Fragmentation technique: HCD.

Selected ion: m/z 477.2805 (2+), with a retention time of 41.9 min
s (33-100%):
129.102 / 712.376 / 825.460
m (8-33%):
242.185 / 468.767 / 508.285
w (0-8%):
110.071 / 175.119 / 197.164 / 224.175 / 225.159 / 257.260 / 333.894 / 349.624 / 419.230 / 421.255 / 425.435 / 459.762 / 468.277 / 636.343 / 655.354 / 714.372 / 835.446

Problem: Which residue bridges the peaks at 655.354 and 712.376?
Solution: Spacing 57.022 -> glycine (G), residue mass 57.021.

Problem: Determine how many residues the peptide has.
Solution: 8 amino acid residues.

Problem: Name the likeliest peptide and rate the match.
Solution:
- KLGFSFVR, 0.99

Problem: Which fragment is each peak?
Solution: 175.12 [y1], 224.18 [b2-18], 225.16 [b2-17], 242.19 [b2], 421.26 [y3], 468.28 [parent-18(2+)], 468.77 [parent-17(2+)], 508.29 [y4], 655.35 [y5], 712.38 [y6], 825.46 [y7]